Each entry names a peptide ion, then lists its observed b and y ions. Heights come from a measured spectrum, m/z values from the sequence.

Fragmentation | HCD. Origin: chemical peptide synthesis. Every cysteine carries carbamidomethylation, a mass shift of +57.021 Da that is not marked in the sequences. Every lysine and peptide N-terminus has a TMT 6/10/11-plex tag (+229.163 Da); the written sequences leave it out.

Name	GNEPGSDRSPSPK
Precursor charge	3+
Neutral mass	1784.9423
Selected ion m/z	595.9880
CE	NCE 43
Product m/z|int|assignment
237.168|8|y2++
287.192|13|b1
329.210|4|y4++
376.276|31|y1
401.235|36|b2
450.777|29|y6++
473.328|100|y2
521.759|18|b8++
530.277|86|b3
560.361|19|y3
565.275|3|b9++
628.843|28|y10++
657.413|32|y4
684.351|10|b5
744.445|19|y5
771.383|8|b6
886.410|18|b7
END

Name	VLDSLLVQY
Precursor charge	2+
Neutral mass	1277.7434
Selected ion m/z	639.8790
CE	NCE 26
Product m/z|int|assignment
182.081|3|y1
310.140|17|y2
329.239|1|b1
409.208|4|y3
557.350|4|b3
644.382|9|b4
757.466|62|b5
870.550|100|b6
969.618|56|b7
1097.677|3|b8
END

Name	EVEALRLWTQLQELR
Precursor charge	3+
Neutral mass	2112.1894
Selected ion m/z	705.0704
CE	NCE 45
Product m/z|int|assignment
175.119|100|y1
288.203|91|y2
359.213|49|b1
417.246|9|y3
458.281|32|b2
464.277|16|b6++
520.819|4|b7++
545.304|12|y4
587.324|83|b3
613.858|10|b8++
658.361|91|b4
664.382|15|b9++
671.883|1|y10++
728.425|44|y11++
763.944|8|y12++
771.445|38|b5
784.954|10|b11++
786.447|17|y6
828.465|3|y13++
848.983|8|b12++
877.999|7|y14++
887.495|35|y7
913.504|3|b13++
927.546|3|b6
970.046|3|b14++
1040.630|2|b7
1073.574|30|y8
1186.658|21|y9
1327.757|3|b9
1455.816|2|b10
1568.900|2|b11
END

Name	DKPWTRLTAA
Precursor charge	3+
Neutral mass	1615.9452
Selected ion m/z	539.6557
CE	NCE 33
Product m/z|int|assignment
161.092|22|y2
262.140|5|y3
345.197|74|b1
351.731|74|b2++
400.258|8|b3++
458.256|4|y8++
493.297|55|b4++
531.325|5|y5
543.821|29|b5++
621.872|4|b6++
632.373|7|y6
636.885|100|y9++
728.937|3|b8++
818.452|6|y7
915.505|31|y8
END

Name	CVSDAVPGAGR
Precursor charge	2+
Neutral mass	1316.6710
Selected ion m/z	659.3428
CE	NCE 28
Product m/z|int|assignment
175.119|11|y1
232.140|3|y2
360.199|2|y4
390.201|28|b1
457.252|37|y5
489.269|16|b2
556.320|5|y6
576.301|4|b3
627.357|100|y7
691.328|96|b4
742.384|4|y8
762.365|19|b5
829.416|15|y9
861.434|47|b6
928.485|12|y10
1143.567|4|b10
END

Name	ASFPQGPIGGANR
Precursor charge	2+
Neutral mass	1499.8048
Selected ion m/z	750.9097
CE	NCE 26
Product m/z|int|assignment
175.119|14|y1
289.162|2|y2
301.207|36|b1
388.239|35|b2
417.220|2|y4
474.242|11|y5
483.759|7|y10++
535.308|84|b3
557.294|3|y11++
632.361|2|b4
684.379|11|y7
741.400|20|y8
760.419|20|b5
817.441|16|b6
869.459|4|y9
966.512|100|y10
1027.577|18|b8
1084.599|5|b9
1113.580|22|y11
1200.612|38|y12
1212.657|7|b11
1326.700|12|b12
END

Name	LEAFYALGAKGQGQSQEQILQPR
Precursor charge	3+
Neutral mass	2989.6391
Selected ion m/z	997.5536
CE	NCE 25
Product m/z|int|assignment
272.172|100|y2
343.254|33|b1
400.230|33|y3
472.297|67|b2
690.402|33|b4
754.457|33|y6
761.955|100|b10++
853.466|33|b5
854.495|67|b12++
883.500|33|y7
947.035|67|b14++
977.537|100|y16++
1034.079|33|y17++
1037.587|33|b7
1069.598|33|y18++
1119.102|67|b17++
1151.129|33|y19++
1183.131|33|b18++
1239.673|67|b19++
1260.182|67|y21++
1296.215|67|b20++
1324.703|67|y22++
1360.245|100|b21++
1468.750|33|y13
END

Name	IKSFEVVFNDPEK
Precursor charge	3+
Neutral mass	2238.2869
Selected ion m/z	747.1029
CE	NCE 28
Product m/z|int|assignment
301.689|14|y3++
343.254|2|b1
350.760|2|b2++
359.203|2|y4++
376.276|11|y1
394.276|2|b3++
467.810|4|b4++
489.758|3|y6++
505.318|4|y2
532.331|22|b5++
539.293|2|y7++
581.865|45|b6++
602.371|94|y3
631.400|72|b7++
704.934|38|b8++
717.398|15|y4
761.955|23|b9++
819.469|100|b10++
831.441|16|y5
932.516|2|b12++
949.027|2|y12++
978.509|15|y6
1063.655|2|b5
1077.578|4|y7
1162.724|2|b6
1176.646|2|y8
1261.792|3|b7
1408.860|1|b8
END

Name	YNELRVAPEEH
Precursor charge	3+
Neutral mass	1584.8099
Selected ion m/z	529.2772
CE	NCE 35
Product m/z|int|assignment
156.077|100|y1
256.111|1|y4++
285.119|12|y2
393.234|5|b1
453.256|12|b5++
475.756|14|y8++
502.790|6|b6++
507.276|7|b2
511.215|9|y4
538.309|20|b7++
582.252|3|y5
586.835|6|b8++
636.319|25|b3
651.356|73|b9++
681.320|2|y6
715.878|71|b10++
749.403|4|b4
END

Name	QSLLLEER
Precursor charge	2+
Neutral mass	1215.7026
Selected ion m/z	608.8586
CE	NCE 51
Product m/z|int|assignment
175.119|94|y1
304.162|50|y2
358.229|48|b1
433.204|5|y3
445.261|100|b2
546.288|5|y4
558.345|71|b3
659.372|4|y5
671.429|29|b4
772.456|2|y6
784.513|3|b5
859.488|3|y7
END

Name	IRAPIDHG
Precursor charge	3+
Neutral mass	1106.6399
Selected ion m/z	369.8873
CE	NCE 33
Product m/z|int|assignment
213.098|11|y2
250.181|11|b2++
269.635|3|y5++
285.700|4|b3++
328.125|5|y3
334.226|5|b4++
343.254|5|b1
390.768|8|b5++
441.209|2|y4
448.282|100|b6++
538.262|4|y5
END